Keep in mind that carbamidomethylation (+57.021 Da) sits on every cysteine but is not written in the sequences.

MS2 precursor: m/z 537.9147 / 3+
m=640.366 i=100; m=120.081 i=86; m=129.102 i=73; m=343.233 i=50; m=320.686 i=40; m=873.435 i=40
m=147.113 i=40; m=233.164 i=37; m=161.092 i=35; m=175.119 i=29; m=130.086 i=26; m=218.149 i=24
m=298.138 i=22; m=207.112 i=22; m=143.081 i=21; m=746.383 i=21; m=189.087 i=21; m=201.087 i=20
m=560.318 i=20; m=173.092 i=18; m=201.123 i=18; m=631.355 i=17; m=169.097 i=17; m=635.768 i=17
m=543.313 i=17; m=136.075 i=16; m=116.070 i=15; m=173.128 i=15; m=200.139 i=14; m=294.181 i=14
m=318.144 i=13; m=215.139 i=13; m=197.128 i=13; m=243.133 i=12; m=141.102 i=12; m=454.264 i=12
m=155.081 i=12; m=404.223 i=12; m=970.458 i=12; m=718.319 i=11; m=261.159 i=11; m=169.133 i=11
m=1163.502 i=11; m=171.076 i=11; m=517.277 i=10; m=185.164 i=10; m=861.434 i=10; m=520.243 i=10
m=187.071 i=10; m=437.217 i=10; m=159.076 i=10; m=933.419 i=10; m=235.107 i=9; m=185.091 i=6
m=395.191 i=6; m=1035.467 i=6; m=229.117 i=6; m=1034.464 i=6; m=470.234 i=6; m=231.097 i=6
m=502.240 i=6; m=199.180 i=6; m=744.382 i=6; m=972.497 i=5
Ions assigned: 147.113: y1, 218.149: y2, 470.234: y4, 718.319: y6, 933.419: y8, 1034.464: y9, 1163.502: y10, 189.087: b2, 129.102: y1-H2O, 130.086: y1-NH3, 200.139: y2-H2O, 201.123: y2-NH3, 970.458: y9-CH4SO, 171.076: b2-H2O, 318.144: b3-H2O, 161.092: a2, 120.081: immonium F, 1035.467: y9 isotope
Top candidate: TSFIETNTTM[Oxidation]HDAK
Posterior probability: 99%
Formula: C67H106N18O26S | Theoretical neutral mass: 1610.7246 Da | Backbone bonds with an ion: 8 of 13 | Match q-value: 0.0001 | Protein match: cGMP-dependent protein kinase (PANT1444_LOCUS20071, A0A7S0I3B5) | Protein positions: 170-183 | Protein's organism: Phaeocystis antarctica

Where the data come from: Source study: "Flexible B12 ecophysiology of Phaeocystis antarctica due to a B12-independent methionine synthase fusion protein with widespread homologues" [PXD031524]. Organism(s): Phaeocystis antarctica. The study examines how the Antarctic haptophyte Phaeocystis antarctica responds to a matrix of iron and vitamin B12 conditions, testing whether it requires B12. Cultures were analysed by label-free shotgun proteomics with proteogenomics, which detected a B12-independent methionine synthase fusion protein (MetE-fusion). The protein sample was treated with trypsin for digestion. Recorded on Q Exactive.